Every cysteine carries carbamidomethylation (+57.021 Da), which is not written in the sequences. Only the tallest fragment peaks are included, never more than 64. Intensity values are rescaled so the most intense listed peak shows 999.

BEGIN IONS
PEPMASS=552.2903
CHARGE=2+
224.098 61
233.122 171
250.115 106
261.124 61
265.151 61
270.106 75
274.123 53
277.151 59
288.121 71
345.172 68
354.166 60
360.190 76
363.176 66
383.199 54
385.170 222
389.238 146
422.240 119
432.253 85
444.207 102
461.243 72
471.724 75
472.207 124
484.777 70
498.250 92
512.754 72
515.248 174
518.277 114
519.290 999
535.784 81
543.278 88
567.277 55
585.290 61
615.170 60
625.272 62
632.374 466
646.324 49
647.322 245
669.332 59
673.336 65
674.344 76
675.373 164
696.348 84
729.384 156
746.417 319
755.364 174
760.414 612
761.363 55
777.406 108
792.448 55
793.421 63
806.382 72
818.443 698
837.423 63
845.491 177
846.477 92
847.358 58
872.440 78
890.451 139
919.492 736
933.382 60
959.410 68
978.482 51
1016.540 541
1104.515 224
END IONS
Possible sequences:
  SPTGEIPQFK, 0.99
PTMs: none
Elemental formula: C50H78N12O16
Calculated mass: 1102.5659 Da
Precursor error: +0.2 ppm
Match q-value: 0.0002
Taxon: Homo sapiens
Order not fixed by the main ion series: G4-E5, Q8-K10
Ions assigned: y3 422.240 | y4 519.290 | y5 632.374 | y7 818.443 | y8 919.492 | y9 1016.540 | b5 472.207 | b6 585.290 | y2-NH3 277.151 | b6-H2O 567.277 | a5 444.207 | p-H2O++ 543.278 | internal TGE 288.121 | internal PTGE 385.170

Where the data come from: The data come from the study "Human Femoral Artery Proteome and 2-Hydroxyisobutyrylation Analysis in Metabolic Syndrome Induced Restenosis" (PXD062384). The sample was obtained from Homo sapiens. Enzymatic digestion was performed using trypsin. The instrument was timsTOF Pro. The software merged each recognised isotope cluster into one peak at charge 1.